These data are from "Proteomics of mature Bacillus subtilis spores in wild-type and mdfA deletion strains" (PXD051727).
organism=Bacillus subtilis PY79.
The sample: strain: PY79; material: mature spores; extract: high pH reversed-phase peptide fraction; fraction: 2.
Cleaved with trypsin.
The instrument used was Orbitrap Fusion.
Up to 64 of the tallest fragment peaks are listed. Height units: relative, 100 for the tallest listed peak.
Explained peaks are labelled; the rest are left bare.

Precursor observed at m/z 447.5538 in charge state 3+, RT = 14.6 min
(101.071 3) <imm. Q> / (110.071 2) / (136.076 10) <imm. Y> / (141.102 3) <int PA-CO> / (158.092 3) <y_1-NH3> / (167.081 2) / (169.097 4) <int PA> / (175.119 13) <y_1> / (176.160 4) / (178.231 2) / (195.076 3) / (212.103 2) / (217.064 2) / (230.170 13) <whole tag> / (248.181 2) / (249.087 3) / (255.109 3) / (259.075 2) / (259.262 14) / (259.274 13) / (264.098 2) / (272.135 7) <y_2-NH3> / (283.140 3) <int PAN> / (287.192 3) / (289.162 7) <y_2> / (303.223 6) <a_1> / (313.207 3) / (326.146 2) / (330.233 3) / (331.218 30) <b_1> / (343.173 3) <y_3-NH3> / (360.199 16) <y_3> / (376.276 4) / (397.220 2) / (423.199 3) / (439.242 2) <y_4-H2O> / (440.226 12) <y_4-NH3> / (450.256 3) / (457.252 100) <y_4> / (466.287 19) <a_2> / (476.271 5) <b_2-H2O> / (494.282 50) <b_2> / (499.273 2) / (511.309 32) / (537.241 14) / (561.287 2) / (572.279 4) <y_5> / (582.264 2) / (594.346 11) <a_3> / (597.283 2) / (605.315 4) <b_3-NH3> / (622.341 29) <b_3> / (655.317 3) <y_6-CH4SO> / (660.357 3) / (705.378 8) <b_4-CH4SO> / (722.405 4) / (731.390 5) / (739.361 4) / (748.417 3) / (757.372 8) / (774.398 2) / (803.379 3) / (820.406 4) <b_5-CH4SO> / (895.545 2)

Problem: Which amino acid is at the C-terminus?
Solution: Arginine [R].

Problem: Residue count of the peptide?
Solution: 9 residues.

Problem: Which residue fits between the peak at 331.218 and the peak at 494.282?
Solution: The spacing comes out at 163.064. That corresponds to tyrosine (Y), residue mass 163.063.

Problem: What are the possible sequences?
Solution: [TMT6plex]-TYQM[Oxidation]DPANR
Confidence in the match: secure
Other candidates: none found

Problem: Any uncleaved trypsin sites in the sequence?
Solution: Missed sites: 0.

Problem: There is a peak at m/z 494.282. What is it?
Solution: The m/z 494.282 peak is b_2, meaning the first 2 residues (TY), charge 1+.

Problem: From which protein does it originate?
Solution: Delta-aminolevulinic acid dehydratase (hemB, P30950), residues 219 to 227.

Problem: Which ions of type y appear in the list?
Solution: y1, y2, y3, y4 and y5.